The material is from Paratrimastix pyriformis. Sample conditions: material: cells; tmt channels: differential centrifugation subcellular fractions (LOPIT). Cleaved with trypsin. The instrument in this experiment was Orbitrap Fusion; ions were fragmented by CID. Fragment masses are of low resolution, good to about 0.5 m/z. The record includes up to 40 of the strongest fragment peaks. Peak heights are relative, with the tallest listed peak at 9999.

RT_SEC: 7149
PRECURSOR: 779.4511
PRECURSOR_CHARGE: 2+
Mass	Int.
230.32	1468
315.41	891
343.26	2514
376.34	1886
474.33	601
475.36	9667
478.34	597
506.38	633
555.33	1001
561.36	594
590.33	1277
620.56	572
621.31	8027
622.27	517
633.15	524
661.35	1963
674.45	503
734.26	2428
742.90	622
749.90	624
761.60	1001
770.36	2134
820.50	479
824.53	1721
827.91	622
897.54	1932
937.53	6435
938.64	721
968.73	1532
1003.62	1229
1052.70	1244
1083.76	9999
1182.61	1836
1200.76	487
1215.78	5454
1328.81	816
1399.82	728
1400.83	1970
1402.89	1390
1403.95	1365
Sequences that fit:
1. (tmt)-IYDLYADVK(tmt)	99%
PTMs: a TMT 6/10/11-plex tag on the N-terminus and a TMT 6/10/11-plex tag on K9
Chemical formula: C68[13C]8H118N12[15N]2O20
Cleavages seen: 8 of 8
Observed mass: 1556.888 Da
Residues the ladder does not order: none
Annotation: 376.34 = y_1, 475.36 = y_2, 590.33 = y_3, 661.35 = y_4, 824.53 = y_5, 937.53 = y_6, 1052.70 = y_7, 1215.78 = y_8, 343.26 = b_1, 506.38 = b_2, 621.31 = b_3, 734.26 = b_4, 897.54 = b_5, 968.73 = b_6, 1083.76 = b_7, 1182.61 = b_8, 315.41 = a_1, 478.34 = a_2, 770.36 = p-H2O²⁺, 622.27 = b_3 13C, 938.64 = y_6 13C